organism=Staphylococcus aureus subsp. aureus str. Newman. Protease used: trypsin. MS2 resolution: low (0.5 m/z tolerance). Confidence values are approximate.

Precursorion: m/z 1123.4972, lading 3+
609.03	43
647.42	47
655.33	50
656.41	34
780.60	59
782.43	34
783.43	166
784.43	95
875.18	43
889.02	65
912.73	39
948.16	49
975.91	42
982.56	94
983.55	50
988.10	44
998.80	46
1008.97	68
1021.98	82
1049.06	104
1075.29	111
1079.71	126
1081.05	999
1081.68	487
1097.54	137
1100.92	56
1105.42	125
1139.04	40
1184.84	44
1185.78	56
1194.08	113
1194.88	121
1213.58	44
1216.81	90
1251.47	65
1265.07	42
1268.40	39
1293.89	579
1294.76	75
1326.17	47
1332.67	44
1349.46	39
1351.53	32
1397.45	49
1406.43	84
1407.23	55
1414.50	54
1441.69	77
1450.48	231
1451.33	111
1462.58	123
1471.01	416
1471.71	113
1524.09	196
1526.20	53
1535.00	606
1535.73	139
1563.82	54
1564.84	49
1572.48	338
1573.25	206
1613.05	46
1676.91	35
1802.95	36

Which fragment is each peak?
m/z 982.56: y8
m/z 1097.54: y9 +D
m/z 1008.97: y16^2+
m/z 1265.07: y20^2+
m/z 1293.89: y21^2+ +G
m/z 1450.48: y24^2+ +PTD
m/z 1524.09: y25^2+ +F
m/z 1572.48: y26^2+ +P
m/z 1081.05: y27^3+ +P
m/z 783.43: b7
m/z 1194.08: b20^2+
m/z 1332.67: b22^2+ +NY
m/z 1406.43: b23^2+ +F
m/z 1471.01: b24^2+ +E
m/z 1535.00: b25^2+ +Q
m/z 784.43: b7 13C
m/z 983.55: y8 13C

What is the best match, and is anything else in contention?
KPPFPTDGYGYEYNQRQDDDNYFEQPGK
ID confidence: very strong
Other contenders: none close

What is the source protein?
Catalase-like protein (katB, Q9L4S2), residues 405 to 432; number of other genes with the same peptide: 6.

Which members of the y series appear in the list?
y8, y9, y16, y20, y21, y24, y25, y26 and y27.

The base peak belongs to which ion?
m/z 1081.05, ion y27^3+, the last 27 residues (PPFPTDGYGYEYNQRQDDDNYFEQPGK), charge 3+.

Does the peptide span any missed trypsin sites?
The sequence shows 1: after R16.